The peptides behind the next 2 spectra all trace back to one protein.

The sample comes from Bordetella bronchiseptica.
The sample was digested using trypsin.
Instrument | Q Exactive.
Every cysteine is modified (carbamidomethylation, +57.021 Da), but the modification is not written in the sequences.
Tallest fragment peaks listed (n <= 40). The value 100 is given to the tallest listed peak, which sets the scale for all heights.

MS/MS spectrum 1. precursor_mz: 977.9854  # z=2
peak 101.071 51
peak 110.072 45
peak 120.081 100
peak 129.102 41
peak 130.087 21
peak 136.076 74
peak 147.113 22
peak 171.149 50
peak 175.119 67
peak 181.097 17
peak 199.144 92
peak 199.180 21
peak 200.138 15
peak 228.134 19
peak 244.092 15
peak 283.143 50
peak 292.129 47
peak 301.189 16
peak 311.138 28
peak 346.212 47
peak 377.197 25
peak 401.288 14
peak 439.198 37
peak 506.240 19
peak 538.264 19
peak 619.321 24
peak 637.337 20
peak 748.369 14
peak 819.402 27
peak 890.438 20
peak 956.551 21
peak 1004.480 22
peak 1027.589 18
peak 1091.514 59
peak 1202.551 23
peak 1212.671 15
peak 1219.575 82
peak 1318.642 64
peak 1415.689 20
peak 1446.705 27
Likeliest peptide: VVFYQVQSNAAEIEAMR [99%]
Fragment matches:
175.119  y_1
377.197  y_3
506.240  y_4
619.321  y_5
748.369  y_6
819.402  y_7
890.438  y_8
1004.480  y_9
1091.514  y_10
1219.575  y_11
1318.642  y_12
1446.705  y_13
199.144  b_2
346.212  b_3
637.337  b_5
1202.551  y_11-NH3
171.149  a_2
200.138  internal-QV-CO
228.134  internal-QV
283.143  internal-FY-CO
292.129  internal-YQ
311.138  internal-FY
439.198  internal-FYQ
538.264  internal-VFYQ
101.071  immonium Q
120.081  immonium F
136.076  immonium Y

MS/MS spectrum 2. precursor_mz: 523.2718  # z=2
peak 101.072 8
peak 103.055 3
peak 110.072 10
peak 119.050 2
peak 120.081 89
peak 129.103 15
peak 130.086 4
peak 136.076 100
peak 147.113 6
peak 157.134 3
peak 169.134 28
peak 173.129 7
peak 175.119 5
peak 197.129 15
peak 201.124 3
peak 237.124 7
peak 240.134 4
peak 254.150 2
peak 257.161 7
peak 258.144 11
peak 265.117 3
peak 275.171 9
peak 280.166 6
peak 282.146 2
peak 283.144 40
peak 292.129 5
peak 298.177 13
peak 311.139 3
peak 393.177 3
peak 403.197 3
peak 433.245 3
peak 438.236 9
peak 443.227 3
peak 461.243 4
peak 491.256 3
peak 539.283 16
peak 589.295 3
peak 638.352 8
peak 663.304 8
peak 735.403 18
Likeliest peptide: FYPVTYQK [99%]
Fragment matches:
147.113  y_1
275.171  y_2
438.236  y_3
539.283  y_4
638.352  y_5
735.403  y_6
311.139  b_2
129.103  y_1-H2O
130.086  y_1-NH3
257.161  y_2-H2O
258.144  y_2-NH3
283.144  a_2
169.134  internal-PV-CO
173.129  internal-VT-CO
197.129  internal-PV
201.124  internal-VT
237.124  internal-TY-CO
265.117  internal-TY
280.166  internal-PVT-H2O
292.129  internal-YQ
298.177  internal-PVT
393.177  internal-TYQ
461.243  internal-YPVT
589.295  internal-PVTYQ
101.072  immonium Q
120.081  immonium F
136.076  immonium Y

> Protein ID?
Phosphate/phosphite/phosphonate ABC transporter, periplasmic binding protein (phnD, A0ABR4RJL3).

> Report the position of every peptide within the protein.
VVFYQVQSNAAEIEAMR (95-111), FYPVTYQK (296-303).

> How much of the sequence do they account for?
Sequence coverage is 7% (25 of 335 residues).